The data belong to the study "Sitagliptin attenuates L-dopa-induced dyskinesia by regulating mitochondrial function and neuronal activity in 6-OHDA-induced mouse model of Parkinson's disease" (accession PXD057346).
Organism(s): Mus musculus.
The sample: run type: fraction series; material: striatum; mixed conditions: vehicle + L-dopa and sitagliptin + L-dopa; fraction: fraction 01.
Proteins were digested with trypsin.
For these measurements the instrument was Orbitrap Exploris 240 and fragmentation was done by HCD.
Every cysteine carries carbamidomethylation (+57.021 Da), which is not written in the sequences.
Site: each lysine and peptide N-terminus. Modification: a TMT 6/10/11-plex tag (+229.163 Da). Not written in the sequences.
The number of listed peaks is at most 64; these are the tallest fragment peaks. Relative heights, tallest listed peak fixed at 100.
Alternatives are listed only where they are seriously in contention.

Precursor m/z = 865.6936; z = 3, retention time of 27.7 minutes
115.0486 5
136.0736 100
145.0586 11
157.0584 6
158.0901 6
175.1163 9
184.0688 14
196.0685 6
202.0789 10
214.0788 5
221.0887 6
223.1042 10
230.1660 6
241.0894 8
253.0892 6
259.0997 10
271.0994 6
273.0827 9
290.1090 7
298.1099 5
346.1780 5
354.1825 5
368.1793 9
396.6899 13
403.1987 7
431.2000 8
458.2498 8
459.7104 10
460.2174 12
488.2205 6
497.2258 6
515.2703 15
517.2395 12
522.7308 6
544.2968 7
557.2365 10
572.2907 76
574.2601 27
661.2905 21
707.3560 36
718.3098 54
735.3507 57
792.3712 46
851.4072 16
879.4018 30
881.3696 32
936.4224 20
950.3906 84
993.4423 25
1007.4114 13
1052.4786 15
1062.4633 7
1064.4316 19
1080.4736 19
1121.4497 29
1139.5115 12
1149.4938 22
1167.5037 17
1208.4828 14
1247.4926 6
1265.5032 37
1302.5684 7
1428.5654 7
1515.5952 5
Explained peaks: 175.1163: y1 +R, 346.1780: y4 +GGG, 403.1987: y5 +G, 460.2174: y6 +G, 517.2395: y7 +G, 574.2601: y8 +G, 661.2905: y9 +S, 718.3098: y10 +G, 881.3696: y11 +Y, 950.3906: y12 +S(-18.01), 1007.4114: y13 +G, 1064.4316: y14 +G, 1121.4497: y15 +G, 1208.4828: y16 +S, 1265.5032: y17 +G, 1428.5654: y18 +Y, 1515.5952: y19 +S, 458.2498: b4, 515.2703: b5 +G, 572.2907: b6 +G, 735.3507: b7 +Y, 792.3712: b8 +G, 879.4018: b9 +S, 936.4224: b10 +G, 993.4423: b11 +G, 1080.4736: b12 +S, 1167.5037: b13 +S, 158.0901: y1-NH3, 557.2365: y8-NH3, 1247.4926: y17-H2O, 1062.4633: b12-H2O, 1149.4938: b13-H2O, 544.2968: a6, 707.3560: a7, 851.4072: a9, 1052.4786: a12, 1139.5115: a13, 115.0486: GG internal, 145.0586: GS internal, 184.0688: GGS(-18.01) internal, 202.0789: GSG internal, 221.0887: GY internal, 241.0894: GGGS(-18.01) internal, 259.0997: GSGG internal, 290.1090: GS(-18.01)Y internal, 136.0736: imm(Y), 230.1660: cleaved tag
ID: GGGGGGYGSGGSSYGSGGGS(-18.01)YGSGGGGGGGR (90%)
Mods: dehydration on S20 | Monoisotopic mass: 2594.0969 Da | Mass error: -14.6 ppm | Bond coverage: 25 of 30 | From protein: Keratin, type II cytoskeletal 1 (KRT1, P04264) | Protein positions: 519-549 | Taxon: Homo sapiens | Neutral mass: 2594.059 Da